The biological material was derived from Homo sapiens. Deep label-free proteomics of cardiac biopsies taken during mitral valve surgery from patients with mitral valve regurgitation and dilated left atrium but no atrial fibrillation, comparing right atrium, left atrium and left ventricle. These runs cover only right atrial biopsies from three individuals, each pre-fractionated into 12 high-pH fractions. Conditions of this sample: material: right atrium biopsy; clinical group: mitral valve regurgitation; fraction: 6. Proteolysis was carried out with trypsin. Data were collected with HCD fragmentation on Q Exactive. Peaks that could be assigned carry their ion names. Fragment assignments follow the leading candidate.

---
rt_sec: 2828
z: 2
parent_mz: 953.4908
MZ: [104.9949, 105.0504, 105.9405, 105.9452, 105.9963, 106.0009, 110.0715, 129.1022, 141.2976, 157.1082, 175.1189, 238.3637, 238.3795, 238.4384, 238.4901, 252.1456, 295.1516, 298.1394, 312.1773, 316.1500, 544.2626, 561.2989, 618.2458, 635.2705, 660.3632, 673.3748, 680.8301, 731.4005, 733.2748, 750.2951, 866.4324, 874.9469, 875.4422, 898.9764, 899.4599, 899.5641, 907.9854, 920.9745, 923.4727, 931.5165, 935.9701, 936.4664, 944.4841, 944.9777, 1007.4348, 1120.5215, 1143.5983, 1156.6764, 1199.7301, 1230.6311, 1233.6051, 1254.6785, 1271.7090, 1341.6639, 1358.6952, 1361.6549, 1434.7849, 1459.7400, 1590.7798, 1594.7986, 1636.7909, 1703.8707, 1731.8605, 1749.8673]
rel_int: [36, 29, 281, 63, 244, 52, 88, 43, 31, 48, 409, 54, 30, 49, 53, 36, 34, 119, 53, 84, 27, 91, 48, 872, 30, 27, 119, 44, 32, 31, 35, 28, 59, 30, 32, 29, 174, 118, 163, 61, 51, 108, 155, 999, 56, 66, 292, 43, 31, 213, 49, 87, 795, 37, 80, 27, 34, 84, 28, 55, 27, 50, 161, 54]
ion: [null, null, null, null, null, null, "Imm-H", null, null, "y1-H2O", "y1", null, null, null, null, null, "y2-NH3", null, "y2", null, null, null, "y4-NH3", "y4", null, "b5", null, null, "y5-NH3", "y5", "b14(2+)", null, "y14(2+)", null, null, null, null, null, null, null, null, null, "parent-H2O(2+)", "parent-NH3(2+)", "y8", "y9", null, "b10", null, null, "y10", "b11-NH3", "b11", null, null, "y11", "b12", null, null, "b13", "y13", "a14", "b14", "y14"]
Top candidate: RLFQQILSAVDYC[Carbamidomethyl]HR 99%
Calculated mass: 1904.9679 Da | Error: -0.5 ppm | Matched intensity: 59% | Cleavages seen: 11 of 14 | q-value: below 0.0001 | Organism: Homo sapiens | Neutral mass: 1904.967 Da